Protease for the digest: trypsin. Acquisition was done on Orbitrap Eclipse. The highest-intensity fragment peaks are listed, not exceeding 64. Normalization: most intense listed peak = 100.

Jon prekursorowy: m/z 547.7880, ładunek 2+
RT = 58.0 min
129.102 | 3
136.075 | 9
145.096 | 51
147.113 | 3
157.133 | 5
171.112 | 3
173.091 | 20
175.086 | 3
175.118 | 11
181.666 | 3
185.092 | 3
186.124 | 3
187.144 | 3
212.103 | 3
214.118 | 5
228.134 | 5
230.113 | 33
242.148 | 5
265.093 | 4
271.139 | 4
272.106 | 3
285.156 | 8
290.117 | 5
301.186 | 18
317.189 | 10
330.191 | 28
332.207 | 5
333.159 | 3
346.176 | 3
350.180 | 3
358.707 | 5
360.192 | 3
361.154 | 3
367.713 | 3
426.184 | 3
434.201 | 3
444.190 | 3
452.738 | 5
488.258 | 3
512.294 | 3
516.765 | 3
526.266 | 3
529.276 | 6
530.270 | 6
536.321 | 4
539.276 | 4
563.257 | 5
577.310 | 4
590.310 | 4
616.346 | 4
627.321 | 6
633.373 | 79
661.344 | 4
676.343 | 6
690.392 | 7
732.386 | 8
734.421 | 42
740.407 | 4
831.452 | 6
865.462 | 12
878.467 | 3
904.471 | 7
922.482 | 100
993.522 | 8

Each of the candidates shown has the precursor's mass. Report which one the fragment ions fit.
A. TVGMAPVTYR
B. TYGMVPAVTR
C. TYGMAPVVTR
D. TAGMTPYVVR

TAGMTPYVVR, listed as D.

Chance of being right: 99%
Fragment assignments: Imm-Y (136.075), a2 (145.096), b2 (173.091), y1 (175.118), b3-H2O (212.103), b3 (230.113), int(GMT-H2O) (272.106), int(GMT) (290.117), y5^2 (317.189), a4 (333.159), y6-H2O^2 (358.707), int(PYV) (360.192), b4 (361.154), y6^2 (367.713), b5-H2O (444.190), y8-H2O^2 (452.738), y9-H2O^2 (488.258), y4 (536.321), precursor-NH3^2 (539.276), y5-NH3 (616.346), y5 (633.373), y6 (734.421), y7 (865.462), y8-H2O (904.471), y8 (922.482), y9 (993.522)
Apparently also in the isolation window: YTVAAAC[Carbamidomethyl]ALR (2+), giving y5 (590.310), y6 (661.344), y7 (732.386), y8 (831.452)